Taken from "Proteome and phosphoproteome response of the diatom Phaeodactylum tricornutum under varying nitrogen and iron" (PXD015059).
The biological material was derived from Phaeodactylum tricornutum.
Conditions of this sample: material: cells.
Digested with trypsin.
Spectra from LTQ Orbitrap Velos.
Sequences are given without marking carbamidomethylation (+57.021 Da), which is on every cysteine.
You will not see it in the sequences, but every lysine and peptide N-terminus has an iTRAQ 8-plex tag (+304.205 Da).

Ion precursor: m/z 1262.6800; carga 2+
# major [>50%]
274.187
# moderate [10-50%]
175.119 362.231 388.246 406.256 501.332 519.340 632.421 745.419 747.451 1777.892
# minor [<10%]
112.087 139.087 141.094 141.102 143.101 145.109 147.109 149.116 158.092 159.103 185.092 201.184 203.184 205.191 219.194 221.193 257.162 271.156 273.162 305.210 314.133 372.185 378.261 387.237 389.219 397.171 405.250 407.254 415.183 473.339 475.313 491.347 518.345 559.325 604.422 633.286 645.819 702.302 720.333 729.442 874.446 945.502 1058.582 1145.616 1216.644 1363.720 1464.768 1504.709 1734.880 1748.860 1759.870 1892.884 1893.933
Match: TILDPSETFASLAESVGLDVR - confident, 99%
Mods: only the fixed ones
Elemental formula: C104[13C]7H182N27[15N]O38
Bonds covered: 16 of 20
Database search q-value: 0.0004
Measured neutral mass: 2523.345 Da
Peaks accounted for: y1 = 175.119; y2 = 274.187; y3 = 389.219; y5 = 559.325; y7 = 745.419; y8 = 874.446; y9 = 945.502; y10 = 1058.582; y11 = 1145.616; y12 = 1216.644; y13 = 1363.720; y14 = 1464.768; y17 = 1777.892; b1 = 406.256; b2 = 519.340; b3 = 632.421; b4 = 747.451; y1-NH3 = 158.092; y2-NH3 = 257.162; y3-NH3 = 372.185; y17-H2O = 1759.870; b2-H2O = 501.332; b4-H2O = 729.442; a1 = 378.261; a2 = 491.347; a3 = 604.422; internal-PS = 185.092; internal-PSE = 314.133; internal-PSET = 415.183; internal-PSETFA = 633.286; imm. R-NH3 = 112.087; tag ion = 305.210